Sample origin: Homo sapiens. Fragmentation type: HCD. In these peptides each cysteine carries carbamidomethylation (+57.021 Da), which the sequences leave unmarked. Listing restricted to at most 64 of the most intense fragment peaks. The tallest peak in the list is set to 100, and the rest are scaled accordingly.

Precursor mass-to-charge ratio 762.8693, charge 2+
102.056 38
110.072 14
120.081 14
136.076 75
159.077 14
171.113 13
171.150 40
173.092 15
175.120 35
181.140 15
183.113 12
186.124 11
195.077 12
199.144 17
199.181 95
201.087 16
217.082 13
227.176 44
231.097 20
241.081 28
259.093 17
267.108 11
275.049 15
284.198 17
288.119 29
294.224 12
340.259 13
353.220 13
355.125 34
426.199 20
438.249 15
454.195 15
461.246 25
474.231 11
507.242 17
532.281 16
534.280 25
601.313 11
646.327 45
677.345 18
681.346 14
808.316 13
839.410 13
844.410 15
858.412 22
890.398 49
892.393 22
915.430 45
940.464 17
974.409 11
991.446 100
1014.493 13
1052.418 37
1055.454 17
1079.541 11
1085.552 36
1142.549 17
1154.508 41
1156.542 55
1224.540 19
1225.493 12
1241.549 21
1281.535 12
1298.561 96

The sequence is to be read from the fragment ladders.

Precursor m/z 762.8693, charge 2+, neutral mass 1523.724 Da.

y ladder, read from the C-terminal end, beginning with water plus a proton (19.018):
y1 175.120: +156.102 = R
y 461.246: +286.126 = an unread stretch
y 532.281: +71.035 = A
y 646.327: +114.046 = N
y 890.398: +244.071 = a gap, perhaps D + E, or M(+15.99) + P
y 991.446: +101.048 = T
y 1154.508: +163.062 = Y
y 1241.549: +87.041 = S
y 1298.561: +57.012 = G
The whole peptide (MH+) lies 226.17 above the last y ion, matching maybe L/I + L/I

b ions: N-terminus first, starting mass one proton (1.007):
b2 227.176: +226.169 = maybe L/I + L/I
b3 284.198: +57.022 = G

Together the steps give [gap 226.169]GSYT[gap 244.071]NA[gap 286.126]R, with each open stretch written as its mass.

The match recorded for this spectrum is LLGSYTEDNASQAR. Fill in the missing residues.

226.169 = LL (calculated 226.168)
244.071 = ED (calculated 244.070)
286.126 = SQA (calculated 286.128)
Total: 1523.722 Da calculated, 1523.724 Da from the precursor.

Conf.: 99%
Annotation:
ion	m/z
y9	991.446
y12	1298.561
a2	199.181
imm(Y)	136.076
y8	890.398
y6	646.327
b2	227.176
y10	1154.508
imm(E)	102.056
y1	175.120
y4	461.246
y11	1241.549
internal TE	231.097
b3	284.198
y5	532.281
internal AS	159.077
internal LG	171.113
b4-H2O	353.220
y12-NH3	1281.535